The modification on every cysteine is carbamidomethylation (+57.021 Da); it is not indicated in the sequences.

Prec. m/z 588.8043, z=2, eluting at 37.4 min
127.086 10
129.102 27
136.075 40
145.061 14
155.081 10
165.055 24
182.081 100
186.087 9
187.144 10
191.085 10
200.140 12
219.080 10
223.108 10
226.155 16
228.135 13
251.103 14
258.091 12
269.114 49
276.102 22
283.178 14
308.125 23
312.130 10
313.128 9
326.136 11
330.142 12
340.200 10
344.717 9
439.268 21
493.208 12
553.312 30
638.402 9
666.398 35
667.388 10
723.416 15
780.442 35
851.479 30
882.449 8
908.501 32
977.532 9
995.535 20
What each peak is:
  127.086 a2
  136.075 immonium Y
  145.061 internal GS
  155.081 b2
  182.081 y1
  186.087 internal GGA
  200.140 internal NI-CO
  226.155 internal PK
  228.135 internal NI
  251.103 y2-H2O
  269.114 y2
  283.178 b3
  308.125 y3-H2O
  326.136 y3
  340.200 b4
  439.268 b5
  493.208 y6-H2O
  553.312 b6
  638.402 a7
  666.398 b7
  723.416 b8
  780.442 b9
  851.479 b10
  908.501 b11
  977.532 b12-H2O
  995.535 b12
Match: GPKGVNIGGAGSY
Certainty: very strong, 99%
Modifications: none
Formula: C51H81N15O17
Mass error: +0.5 ppm
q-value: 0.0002
Source protein: Cysteine-rich protein 2 (CRIP2, P52943)
Protein positions: 63-75
Organism: Homo sapiens
Precursor neutral mass: 1175.594 Da
Order taken from the database: G1-P2

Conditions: Sample organism: Homo sapiens. The protease used was chymotrypsin. Instrument used: Orbitrap Eclipse. Fragmentation used: HCD.